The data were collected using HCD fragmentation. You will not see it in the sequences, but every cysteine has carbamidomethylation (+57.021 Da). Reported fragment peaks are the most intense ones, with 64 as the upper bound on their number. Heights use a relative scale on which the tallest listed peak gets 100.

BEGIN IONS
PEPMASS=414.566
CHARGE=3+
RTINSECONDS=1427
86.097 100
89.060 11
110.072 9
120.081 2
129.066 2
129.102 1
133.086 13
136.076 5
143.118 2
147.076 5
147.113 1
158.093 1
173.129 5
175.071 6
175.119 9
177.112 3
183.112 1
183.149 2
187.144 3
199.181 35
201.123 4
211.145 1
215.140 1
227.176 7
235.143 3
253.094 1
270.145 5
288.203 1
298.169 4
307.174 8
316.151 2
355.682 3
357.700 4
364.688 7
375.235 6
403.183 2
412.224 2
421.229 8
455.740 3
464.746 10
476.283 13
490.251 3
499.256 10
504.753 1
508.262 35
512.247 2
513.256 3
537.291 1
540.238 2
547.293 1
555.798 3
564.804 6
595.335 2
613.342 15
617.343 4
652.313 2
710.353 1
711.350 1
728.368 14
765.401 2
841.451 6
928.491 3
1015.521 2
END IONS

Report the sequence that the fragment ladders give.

The 3+ precursor at m/z 414.566 corresponds to a neutral mass of 1240.676 Da.

y ions, from the C-terminus, starting at water plus a proton (19.018):
y1 175.119: +156.101 = R
y2 288.203: +113.084 = L/I
y3 375.235: +87.032 = S
y4 476.283: +101.048 = T
y5 613.342: +137.059 = H
y6 728.368: +115.026 = D
y7 841.451: +113.083 = L/I
y8 928.491: +87.040 = S
y9 1015.521: +87.030 = S
How far from the last y ion to MH+? 226.16 = a mass that would fit L/I + L/I

Together the steps give <gap 226.16>SSLDHTSLR, with each open stretch written as its mass. L stands for leucine or isoleucine, which have the same mass.

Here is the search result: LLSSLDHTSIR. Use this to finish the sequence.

- LL: calculated 226.168, observed 226.16
Peptide mass: 1240.678 Da (calculated).

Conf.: 99%
Peak labels: 175.119 -> y1, 288.203 -> y2, 375.235 -> y3, 476.283 -> y4, 613.342 -> y5, 307.174 -> y5++, 728.368 -> y6, 364.688 -> y6++, 841.451 -> y7, 421.229 -> y7++, 928.491 -> y8, 464.746 -> y8++, 1015.521 -> y9, 508.262 -> y9++, 564.804 -> y10++, 227.176 -> b2, 158.093 -> y1-NH3, 595.335 -> y5-H2O, 298.169 -> y5-H2O++, 710.353 -> y6-H2O, 355.682 -> y6-H2O++, 412.224 -> y7-H2O++, 455.740 -> y8-H2O++, 499.256 -> y9-H2O++, 555.798 -> y10-H2O++, 199.181 -> a2, 147.076 -> internal-SS-CO, 173.129 -> internal-LS-CO, 175.071 -> internal-SS, 183.112 -> internal-LS-H2O, 201.123 -> internal-LS, 253.094 -> internal-DH, 316.151 -> internal-SLD, 403.183 -> internal-SSLD, 86.097 -> imm(L/I), 110.072 -> imm(H)